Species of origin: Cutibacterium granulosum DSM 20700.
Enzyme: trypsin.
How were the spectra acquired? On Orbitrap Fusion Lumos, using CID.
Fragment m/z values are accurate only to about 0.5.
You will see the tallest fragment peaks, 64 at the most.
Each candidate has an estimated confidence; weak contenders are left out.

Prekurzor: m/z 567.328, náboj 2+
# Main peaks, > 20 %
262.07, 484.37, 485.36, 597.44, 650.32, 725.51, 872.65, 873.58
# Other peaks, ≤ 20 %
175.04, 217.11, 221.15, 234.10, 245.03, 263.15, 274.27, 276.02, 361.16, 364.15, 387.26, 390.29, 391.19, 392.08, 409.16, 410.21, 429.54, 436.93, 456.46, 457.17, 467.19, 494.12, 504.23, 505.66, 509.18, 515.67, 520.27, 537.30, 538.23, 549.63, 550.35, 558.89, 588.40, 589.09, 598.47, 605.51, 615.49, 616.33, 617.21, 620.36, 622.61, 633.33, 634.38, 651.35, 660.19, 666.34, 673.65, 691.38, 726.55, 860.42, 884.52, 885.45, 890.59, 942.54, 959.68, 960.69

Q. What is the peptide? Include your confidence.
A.
#1 FNFQLPLVR | high, 99%

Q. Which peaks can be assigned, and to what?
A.
175.04  y1
234.10  a2
245.03  b2-17
262.07  b2
274.27  y2
387.26  y3
409.16  b3
410.21  b3 iso1
436.93  y7^2+
484.37  y4
485.36  y4 iso1
520.27  b4-17
537.30  b4
538.23  b4 iso1
597.44  y5
598.47  y5 iso1
633.33  b5-17
634.38  b5-17 iso1
650.32  b5
651.35  b5 iso1
725.51  y6
726.55  y6 iso1
872.65  y7
873.58  y7 iso1
942.54  b8-17
959.68  b8
960.69  b8 iso1

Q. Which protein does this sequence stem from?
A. Peptidoglycan bridge formation protein FemAB (L860_07100, A0A9X5LTG2), residues 168 to 176.

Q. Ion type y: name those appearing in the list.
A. y1, y2, y3, y4, y5, y6 and y7.

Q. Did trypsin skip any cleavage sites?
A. None were missed.

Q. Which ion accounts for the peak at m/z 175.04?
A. The ion at m/z 175.04 is y1, corresponding to the last residue (R), charge 1+.